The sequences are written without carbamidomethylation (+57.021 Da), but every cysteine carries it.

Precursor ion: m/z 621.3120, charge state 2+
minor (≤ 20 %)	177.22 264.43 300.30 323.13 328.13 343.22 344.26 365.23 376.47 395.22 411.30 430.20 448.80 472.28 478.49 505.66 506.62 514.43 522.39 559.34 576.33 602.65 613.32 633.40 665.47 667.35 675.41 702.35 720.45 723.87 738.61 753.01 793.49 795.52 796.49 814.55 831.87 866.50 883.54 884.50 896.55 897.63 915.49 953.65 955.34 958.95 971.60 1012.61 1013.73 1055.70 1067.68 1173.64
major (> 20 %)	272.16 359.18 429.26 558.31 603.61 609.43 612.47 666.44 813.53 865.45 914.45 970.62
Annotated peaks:
| m/z | ion |
|---|---|
| 272.16 | y2+ +PR |
| 359.18 | y3+ +S |
| 522.39 | y4+ +Y |
| 609.43 | y5+ +S |
| 666.44 | y6+ +G |
| 813.53 | y7+ +F |
| 914.45 | y8+ +T |
| 514.43 | y9++ +I |
| 328.13 | b3+ +(fo)-SVI |
| 429.26 | b4+ +T |
| 576.33 | b5+ +F |
| 633.40 | b6+ +G |
| 720.45 | b7+ +S |
| 883.54 | b8+ +Y |
| 970.62 | b9+ +S |
| 1067.68 | b10+ +P |
| 795.52 | y7-H2O+ |
| 896.55 | y8-H2O+ |
| 411.30 | b4-H2O+ |
| 558.31 | b5-H2O+ |
| 702.35 | b7-H2O+ |
| 865.45 | b8-H2O+ |
| 300.30 | a3+ |
| 612.47 | precursor-H2O++ |
| 430.20 | b4+ isotope |
| 559.34 | b5-H2O+ isotope |
| 667.35 | y6+ isotope |
| 814.55 | y7+ isotope |
| 866.50 | b8-H2O+ isotope |
| 884.50 | b8+ isotope |
| 915.49 | y8+ isotope |
| 971.60 | b9+ isotope |
Putative IDs:
#1 (fo)-SVITFGSYSPR (high)
PTMs: formylation on the N-terminus; Formula: C56H84N14O18; Error: +0.5 ppm; Share of listed intensity explained: 81%; Bonds covered: 9 of 10; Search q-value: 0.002; Precursor neutral mass: 1240.609 Da

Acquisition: The analysed material came from Populus tremula x Populus alba. The sample: strain: INRA 717-1B4; material: leaf; extract: chitin bead affinity pull-down, SDS-PAGE gel slice in-gel tryptic digest. The protein sample was treated with trypsin for digestion. The mass spectrometer was LTQ Orbitrap Velos. Fragments were measured at unit resolution, so match them within 0.5 m/z.